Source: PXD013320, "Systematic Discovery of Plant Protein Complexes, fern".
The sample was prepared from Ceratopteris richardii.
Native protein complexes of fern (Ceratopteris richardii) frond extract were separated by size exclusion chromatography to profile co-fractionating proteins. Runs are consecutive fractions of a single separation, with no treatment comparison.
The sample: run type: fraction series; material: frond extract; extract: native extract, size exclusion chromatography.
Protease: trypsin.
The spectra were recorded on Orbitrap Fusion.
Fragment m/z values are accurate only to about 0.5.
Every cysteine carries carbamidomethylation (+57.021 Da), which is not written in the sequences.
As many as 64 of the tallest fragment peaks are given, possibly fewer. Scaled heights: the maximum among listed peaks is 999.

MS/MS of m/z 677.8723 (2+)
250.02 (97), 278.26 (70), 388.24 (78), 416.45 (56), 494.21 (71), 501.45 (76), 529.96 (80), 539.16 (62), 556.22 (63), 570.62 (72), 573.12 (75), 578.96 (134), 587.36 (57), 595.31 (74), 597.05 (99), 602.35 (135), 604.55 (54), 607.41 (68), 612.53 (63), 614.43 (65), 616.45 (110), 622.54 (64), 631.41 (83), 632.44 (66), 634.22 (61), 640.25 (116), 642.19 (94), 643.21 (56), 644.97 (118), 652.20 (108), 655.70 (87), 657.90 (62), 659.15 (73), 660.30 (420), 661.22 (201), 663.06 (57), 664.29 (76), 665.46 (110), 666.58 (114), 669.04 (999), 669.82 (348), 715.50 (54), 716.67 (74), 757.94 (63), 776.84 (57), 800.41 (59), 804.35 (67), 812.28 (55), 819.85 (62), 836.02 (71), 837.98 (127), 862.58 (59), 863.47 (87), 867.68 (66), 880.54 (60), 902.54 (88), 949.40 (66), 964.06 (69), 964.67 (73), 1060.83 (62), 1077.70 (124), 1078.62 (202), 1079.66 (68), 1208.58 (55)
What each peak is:
250.02,a2+
388.24,y3+
501.45,y4+
602.35,y5+
640.25,b5+
669.04,precursor-H2O++
715.50,y6+
862.58,y7+
949.40,b8-H2O+
1077.70,y9+
1208.58,b10+
Best match: NYNTFLTLIQK - 0.99
Bond coverage: 7 of 10
Order taken from the database: N1-Y2, N3-T4, I9-Q10